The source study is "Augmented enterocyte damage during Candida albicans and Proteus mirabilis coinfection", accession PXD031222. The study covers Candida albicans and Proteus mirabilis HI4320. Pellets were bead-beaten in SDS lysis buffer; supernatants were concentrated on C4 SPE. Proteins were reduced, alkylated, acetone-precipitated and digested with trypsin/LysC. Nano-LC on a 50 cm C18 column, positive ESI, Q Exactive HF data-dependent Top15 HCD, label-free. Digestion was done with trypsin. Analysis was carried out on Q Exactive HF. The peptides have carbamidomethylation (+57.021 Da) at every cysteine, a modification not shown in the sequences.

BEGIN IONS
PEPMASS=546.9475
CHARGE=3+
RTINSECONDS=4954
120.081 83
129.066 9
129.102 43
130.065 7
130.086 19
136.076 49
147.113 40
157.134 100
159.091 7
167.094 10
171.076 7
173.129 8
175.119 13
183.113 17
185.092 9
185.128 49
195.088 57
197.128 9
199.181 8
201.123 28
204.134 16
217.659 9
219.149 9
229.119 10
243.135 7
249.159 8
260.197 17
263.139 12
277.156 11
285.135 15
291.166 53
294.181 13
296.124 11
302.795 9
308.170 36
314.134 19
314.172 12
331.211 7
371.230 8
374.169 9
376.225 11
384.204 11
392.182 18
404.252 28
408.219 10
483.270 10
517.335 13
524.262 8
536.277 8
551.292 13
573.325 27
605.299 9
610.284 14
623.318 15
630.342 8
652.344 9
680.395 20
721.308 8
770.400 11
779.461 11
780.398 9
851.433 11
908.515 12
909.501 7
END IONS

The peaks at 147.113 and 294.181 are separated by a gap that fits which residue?
The peaks are 147.068 apart, matching phenylalanine (F) with residue mass 147.068.

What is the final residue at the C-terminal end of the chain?
Residue: lysine (K).

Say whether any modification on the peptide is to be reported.
None.

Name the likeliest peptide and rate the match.
VFVHFSAIQSDNFK
Assignment confidence: 99%

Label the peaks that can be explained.
147.113 y1, 294.181 y2, 408.219 y3, 610.284 y5, 851.433 y7, 483.270 b4, 630.342 b5, 129.102 y1-H2O, 130.086 y1-NH3, 277.156 y2-NH3, 721.308 y6-NH3, 770.400 b7-H2O, 219.149 a2, 384.204 internal-FVH, 120.081 immonium F

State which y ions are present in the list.
y1, y2, y3, y5 and y7.

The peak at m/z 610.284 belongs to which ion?
m/z 610.284, ion y5, the last 5 residues (SDNFK), charge 1+.